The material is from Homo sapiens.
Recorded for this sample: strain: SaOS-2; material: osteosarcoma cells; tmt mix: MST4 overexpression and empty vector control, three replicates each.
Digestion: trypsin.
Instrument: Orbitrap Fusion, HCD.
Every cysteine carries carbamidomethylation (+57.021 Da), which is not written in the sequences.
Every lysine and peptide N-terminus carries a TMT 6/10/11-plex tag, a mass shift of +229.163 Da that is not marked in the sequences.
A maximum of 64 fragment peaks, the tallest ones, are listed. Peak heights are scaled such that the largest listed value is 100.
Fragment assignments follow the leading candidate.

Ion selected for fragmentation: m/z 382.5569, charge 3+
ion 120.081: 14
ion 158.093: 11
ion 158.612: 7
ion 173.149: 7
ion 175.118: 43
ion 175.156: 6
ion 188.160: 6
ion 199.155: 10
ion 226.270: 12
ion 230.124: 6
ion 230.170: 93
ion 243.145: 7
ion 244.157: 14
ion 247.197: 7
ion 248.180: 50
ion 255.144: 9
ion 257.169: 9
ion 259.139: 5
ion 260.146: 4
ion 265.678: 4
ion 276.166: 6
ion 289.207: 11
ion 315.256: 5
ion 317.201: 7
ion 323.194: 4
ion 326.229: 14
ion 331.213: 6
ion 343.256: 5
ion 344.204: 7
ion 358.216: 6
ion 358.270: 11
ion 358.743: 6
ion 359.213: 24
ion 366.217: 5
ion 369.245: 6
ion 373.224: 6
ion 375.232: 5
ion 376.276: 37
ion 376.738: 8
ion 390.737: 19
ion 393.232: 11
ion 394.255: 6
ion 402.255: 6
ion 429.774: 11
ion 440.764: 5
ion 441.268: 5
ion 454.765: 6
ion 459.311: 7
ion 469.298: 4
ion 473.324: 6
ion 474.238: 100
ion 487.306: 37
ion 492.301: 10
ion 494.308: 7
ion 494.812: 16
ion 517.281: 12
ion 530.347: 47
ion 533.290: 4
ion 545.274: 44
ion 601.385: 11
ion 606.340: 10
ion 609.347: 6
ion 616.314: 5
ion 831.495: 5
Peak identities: intact tag (230.170), y3-17^2 (257.169), y3^2 (265.678), a1 (331.213), b1 (359.213), y1 (376.276), y2 (459.311), b2 (474.238), a3 (517.281), y3 (530.347), b3 (545.274), y4 (601.385), b4 (616.314)
Peptide: EDAAAT(-18.01)K (confidence 0.90)
Calculated mass: 1144.6494 Da | Error: -0.4 ppm | Share of listed intensity explained: 44% | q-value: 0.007 | From protein: Kinectin (KTN1, Q86UP2) | Location: 346-352 | Taxon: Homo sapiens | Measured neutral mass: 1144.649 Da